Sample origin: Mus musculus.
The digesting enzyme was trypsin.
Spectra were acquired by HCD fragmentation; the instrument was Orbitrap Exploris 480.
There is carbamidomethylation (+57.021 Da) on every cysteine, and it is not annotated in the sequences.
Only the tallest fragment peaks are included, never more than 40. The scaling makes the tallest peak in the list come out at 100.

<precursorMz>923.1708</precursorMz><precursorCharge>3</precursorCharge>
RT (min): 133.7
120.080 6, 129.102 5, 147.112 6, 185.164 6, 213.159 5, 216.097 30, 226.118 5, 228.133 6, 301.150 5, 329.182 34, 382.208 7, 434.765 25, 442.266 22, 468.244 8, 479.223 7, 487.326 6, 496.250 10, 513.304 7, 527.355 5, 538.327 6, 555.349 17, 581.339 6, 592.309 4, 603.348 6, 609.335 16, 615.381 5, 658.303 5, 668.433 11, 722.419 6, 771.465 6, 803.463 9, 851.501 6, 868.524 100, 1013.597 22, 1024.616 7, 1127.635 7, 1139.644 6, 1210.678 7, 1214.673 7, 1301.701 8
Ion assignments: [(147.112, "y1 +K"), (487.326, "y4 +NIL"), (615.381, "y5 +Q"), (771.465, "y7 +GV"), (868.524, "y8 +P"), (434.765, "y8^2+"), (1024.616, "y10 +GV"), (1139.644, "y11 +D"), (1210.678, "y12 +A"), (216.097, "b2 +TN"), (329.182, "b3 +I"), (442.266, "b4 +I"), (555.349, "b5 +L"), (668.433, "b6 +L"), (129.102, "y1-H2O"), (851.501, "y8-NH3"), (538.327, "b5-NH3"), (527.355, "a5"), (228.133, "NI internal"), (382.208, "PGVQ internal"), (496.250, "PGVQN internal"), (609.335, "PGVQNI internal")]
Call: TNIILLGDSIGDLTMADGVPGVQNILK
Confidence in the match: confident
Precursor error: +2.5 ppm
Explained intensity: 73%
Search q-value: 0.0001
Taxon: Mus musculus
Precursor neutral mass: 2766.491 Da
Order taken from the database: T1-N2, G7-M15, G18-V19, G21-V22, N24-L26